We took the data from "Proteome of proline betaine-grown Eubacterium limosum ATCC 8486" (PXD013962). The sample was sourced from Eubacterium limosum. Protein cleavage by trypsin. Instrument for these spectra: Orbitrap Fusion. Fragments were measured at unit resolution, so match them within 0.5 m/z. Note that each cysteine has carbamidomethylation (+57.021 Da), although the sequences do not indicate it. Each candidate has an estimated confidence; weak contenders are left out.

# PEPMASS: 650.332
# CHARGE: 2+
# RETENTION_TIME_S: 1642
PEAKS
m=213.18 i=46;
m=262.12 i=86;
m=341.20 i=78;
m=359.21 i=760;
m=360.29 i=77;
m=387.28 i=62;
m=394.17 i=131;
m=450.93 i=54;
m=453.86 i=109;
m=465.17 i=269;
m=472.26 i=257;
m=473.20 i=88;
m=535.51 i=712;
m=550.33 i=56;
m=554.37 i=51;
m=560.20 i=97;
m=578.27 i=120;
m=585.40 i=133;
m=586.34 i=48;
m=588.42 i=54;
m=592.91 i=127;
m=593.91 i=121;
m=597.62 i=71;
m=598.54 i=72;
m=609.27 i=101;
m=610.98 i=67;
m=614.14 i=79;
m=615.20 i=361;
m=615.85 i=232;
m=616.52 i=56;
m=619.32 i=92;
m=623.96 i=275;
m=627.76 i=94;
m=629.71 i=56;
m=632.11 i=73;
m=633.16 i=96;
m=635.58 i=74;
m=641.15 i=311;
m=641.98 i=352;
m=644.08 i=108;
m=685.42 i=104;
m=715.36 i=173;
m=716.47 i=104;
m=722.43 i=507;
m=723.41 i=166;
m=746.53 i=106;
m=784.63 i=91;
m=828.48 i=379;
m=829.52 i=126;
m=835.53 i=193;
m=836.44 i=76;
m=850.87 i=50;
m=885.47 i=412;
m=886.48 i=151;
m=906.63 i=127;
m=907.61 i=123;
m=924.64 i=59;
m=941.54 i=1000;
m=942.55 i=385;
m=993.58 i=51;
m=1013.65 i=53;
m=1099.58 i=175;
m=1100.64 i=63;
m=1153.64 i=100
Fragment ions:
y2	262.12
y3	359.21
y4	472.26
y5	585.40
y6	722.43
y7	835.53
y8	906.63
y8²⁺	453.86
y9²⁺	535.51
y10²⁺	592.91
b3	394.17
b4	465.17
b5	578.27
b6	715.36
b7	828.48
b8	941.54
b10	1153.64
y3-H2O	341.20
b2-H2O	213.18
b5-H2O	560.20
a5	550.33
precursor-H2O²⁺	641.15
y3 M+1	360.29
y4 M+1	473.20
y5 M+1	586.34
b6 M+1	716.47
y6 M+1	723.41
b7 M+1	829.52
y7 M+1	836.44
b8 M+1	942.55
Top candidate: DDYAIHIIPDK 99%
Mods: none; Calculated mass: 1298.6507 Da; Intensity explained: 63%; Bond coverage: 10 of 10; Protein: Chaperone protein HtpG (htpG, A0AAC9W1V7); Protein positions: 58-68; Measured neutral mass: 1298.649 Da